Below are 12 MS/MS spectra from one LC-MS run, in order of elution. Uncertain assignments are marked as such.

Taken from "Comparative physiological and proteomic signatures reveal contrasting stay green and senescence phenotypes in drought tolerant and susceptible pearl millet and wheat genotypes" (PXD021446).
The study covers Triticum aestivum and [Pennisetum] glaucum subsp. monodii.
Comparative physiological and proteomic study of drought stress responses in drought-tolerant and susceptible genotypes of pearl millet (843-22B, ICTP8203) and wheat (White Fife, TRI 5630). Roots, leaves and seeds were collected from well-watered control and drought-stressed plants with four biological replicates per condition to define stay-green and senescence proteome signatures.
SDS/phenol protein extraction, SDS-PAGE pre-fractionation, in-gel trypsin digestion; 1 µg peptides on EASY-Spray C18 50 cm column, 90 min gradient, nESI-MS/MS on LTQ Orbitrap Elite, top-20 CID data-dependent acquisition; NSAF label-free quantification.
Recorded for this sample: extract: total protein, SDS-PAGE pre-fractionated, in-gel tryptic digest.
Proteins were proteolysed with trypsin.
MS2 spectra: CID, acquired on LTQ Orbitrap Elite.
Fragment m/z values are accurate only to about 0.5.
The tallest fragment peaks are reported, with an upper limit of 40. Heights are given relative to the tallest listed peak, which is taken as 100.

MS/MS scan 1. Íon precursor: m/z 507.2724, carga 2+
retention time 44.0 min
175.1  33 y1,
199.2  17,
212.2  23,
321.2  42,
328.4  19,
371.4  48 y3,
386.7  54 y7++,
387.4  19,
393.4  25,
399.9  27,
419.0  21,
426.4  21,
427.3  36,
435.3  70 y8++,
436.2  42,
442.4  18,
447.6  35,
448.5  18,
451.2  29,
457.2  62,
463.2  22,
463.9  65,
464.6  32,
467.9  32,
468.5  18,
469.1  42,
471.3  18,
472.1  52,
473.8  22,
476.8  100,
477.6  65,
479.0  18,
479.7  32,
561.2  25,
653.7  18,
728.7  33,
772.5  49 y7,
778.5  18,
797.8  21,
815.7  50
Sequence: [+43.0058]-TPSGEKPVR
Certainty: possible, 40%
Alternatives: TPSGEK[+43.0058]PVR (possible, 40%)
Too few site-determining ions to place the modification firmly.

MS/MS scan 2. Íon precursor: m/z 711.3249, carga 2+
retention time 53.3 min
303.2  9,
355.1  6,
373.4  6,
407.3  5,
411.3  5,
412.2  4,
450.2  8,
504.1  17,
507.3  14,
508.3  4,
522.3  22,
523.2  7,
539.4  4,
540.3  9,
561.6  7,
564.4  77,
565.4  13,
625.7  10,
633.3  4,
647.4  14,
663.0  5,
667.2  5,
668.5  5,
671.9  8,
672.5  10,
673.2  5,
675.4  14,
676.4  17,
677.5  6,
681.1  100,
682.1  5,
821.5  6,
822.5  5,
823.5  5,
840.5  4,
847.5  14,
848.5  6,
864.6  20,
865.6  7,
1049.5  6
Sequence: no confident match

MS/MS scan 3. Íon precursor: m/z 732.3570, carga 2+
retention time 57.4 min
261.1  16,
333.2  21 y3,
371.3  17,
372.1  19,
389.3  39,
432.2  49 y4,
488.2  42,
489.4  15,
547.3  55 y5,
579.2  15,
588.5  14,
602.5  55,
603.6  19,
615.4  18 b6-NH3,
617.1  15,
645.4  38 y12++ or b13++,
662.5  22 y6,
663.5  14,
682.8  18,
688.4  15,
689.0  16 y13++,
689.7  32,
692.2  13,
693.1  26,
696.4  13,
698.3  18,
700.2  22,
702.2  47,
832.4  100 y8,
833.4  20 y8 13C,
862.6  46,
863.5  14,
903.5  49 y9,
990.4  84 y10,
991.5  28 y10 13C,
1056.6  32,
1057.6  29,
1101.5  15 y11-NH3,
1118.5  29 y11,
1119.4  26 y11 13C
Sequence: SSK[+43.0058]QSALGDDVSAR
Certainty: probable, 85%
Alternatives: [+43.0058]-SSKQSALGDDVSAR (unlikely, 5%)
Too few site-determining ions to place the modification firmly.

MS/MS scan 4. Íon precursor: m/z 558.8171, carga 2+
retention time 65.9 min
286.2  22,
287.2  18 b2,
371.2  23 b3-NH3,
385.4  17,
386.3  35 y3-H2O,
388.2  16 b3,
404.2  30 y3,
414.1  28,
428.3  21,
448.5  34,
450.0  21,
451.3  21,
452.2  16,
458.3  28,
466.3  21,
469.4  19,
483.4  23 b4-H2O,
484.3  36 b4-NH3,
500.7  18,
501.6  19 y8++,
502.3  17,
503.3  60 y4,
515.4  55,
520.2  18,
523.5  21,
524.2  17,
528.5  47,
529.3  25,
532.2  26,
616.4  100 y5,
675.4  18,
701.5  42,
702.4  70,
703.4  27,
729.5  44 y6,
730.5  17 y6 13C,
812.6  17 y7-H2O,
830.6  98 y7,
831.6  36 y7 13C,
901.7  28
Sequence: DK[+43.0058]TILVEQK
Certainty: probable, 90%
Alternatives: none found

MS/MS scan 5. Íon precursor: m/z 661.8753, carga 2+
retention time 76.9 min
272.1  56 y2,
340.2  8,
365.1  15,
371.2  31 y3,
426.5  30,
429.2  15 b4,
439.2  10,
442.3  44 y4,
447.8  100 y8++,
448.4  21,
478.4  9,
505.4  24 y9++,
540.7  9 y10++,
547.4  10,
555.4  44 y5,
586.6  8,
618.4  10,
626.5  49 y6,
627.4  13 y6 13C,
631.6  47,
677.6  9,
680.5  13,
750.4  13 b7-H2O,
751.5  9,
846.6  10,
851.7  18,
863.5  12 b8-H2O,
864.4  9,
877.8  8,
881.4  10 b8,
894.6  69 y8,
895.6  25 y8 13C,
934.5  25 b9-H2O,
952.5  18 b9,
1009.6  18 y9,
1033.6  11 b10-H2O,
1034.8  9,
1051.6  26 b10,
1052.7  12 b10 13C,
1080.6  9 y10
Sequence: ELADPK[+43.0058]ALAVPR
Certainty: probable, 90%
Alternatives: none found

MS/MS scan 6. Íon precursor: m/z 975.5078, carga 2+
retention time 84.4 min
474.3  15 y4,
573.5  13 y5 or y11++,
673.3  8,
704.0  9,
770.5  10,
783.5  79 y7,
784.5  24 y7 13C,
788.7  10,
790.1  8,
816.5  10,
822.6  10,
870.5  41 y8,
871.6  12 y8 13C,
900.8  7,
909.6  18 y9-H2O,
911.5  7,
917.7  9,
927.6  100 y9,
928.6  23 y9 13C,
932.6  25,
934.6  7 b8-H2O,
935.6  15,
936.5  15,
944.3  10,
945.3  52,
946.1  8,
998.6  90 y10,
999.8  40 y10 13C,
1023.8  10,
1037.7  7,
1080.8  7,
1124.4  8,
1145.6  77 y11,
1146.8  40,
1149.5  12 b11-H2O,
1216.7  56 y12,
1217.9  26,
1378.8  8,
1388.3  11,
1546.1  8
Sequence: FQEGTK[+43.0058]AFAGSPIVGEIR
Certainty: possible, 45%
Alternatives: [+43.0058]-FQEGTKAFAGSPIVGEIR (possible, 40%)
Too few site-determining ions to place the modification firmly.

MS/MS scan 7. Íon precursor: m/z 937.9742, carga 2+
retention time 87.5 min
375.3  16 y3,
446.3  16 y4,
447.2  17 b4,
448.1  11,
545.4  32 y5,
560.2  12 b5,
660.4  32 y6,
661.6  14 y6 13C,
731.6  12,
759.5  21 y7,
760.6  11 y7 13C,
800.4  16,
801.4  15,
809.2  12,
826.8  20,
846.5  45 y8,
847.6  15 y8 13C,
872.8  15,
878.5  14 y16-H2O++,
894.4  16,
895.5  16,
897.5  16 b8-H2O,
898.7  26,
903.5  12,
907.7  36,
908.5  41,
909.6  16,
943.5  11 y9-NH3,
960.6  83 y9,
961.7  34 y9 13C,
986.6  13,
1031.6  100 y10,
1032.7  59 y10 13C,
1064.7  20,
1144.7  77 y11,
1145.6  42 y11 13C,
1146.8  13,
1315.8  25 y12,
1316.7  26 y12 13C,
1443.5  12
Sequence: TDDDIK[+43.0058]LANSVDVASLR
Certainty: probable, 90%
Alternatives: none found

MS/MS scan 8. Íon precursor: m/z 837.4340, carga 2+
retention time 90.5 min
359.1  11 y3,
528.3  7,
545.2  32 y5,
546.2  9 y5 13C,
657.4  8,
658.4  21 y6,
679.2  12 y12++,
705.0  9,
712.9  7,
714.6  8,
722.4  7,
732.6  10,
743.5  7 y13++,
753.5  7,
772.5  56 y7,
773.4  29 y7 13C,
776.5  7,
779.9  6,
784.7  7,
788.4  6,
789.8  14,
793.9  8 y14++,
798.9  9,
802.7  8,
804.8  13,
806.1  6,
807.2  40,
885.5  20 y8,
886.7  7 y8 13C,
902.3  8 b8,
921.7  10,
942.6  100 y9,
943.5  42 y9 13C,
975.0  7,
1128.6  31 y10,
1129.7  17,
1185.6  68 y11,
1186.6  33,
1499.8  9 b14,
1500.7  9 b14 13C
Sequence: STEK[+43.0058]GWGLNLGELAR
Certainty: likely, 65%
Alternatives: [+43.0058]-STEKGWGLNLGELAR (unlikely, 10%)
Too few site-determining ions to place the modification firmly.

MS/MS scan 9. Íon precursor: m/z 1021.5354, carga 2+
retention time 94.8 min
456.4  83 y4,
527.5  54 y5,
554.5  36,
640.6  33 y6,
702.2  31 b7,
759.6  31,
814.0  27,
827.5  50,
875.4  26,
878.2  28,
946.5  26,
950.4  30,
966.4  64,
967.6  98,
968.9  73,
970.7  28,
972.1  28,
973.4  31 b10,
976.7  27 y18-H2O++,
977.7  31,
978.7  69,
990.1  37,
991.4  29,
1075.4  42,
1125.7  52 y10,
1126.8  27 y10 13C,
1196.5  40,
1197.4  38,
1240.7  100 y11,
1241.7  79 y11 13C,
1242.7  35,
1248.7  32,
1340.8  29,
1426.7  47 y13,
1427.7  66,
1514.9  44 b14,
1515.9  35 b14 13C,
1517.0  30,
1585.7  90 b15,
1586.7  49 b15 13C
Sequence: ALDSEVSVDGNQWIAPVLK at M+1
Certainty: confident, 98%
Alternatives: none found

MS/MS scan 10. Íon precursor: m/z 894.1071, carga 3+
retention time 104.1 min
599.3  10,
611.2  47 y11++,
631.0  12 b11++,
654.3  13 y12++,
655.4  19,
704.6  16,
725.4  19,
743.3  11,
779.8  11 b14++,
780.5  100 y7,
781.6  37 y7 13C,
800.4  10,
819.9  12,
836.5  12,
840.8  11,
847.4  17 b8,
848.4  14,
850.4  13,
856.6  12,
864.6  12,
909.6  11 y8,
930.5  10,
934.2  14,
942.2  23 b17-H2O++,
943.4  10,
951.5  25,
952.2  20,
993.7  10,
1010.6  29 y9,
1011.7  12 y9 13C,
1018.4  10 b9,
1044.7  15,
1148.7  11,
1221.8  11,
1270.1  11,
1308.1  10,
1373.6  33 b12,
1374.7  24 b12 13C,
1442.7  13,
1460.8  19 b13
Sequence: AFIEADEAK[+43.0058]ELLSPLTEPGNSYSR
Certainty: possible, 40%
Alternatives: none found

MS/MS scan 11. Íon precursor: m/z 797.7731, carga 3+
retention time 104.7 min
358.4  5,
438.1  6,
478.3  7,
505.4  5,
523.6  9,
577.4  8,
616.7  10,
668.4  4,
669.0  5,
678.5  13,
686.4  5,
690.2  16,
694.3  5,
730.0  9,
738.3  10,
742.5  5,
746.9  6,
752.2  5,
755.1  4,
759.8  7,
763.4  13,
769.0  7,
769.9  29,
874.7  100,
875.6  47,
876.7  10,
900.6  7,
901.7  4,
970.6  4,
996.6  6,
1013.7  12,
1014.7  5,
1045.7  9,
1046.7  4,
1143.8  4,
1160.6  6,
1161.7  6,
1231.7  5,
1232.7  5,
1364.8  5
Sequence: no reliable match

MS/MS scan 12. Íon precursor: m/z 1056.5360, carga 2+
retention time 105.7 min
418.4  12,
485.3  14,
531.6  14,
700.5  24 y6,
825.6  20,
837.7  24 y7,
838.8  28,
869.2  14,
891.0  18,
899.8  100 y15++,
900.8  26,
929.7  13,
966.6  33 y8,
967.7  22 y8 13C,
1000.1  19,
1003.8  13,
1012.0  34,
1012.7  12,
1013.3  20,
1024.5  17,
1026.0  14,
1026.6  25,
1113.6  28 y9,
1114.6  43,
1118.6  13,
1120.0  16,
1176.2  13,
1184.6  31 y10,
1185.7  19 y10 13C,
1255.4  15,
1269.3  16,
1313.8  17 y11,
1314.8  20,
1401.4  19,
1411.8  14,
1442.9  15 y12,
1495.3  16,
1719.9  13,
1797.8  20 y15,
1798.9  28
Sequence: [+43.0058]-ASLPEEEEAFEHTLLVVR
Certainty: unlikely, 35%
Alternatives: none found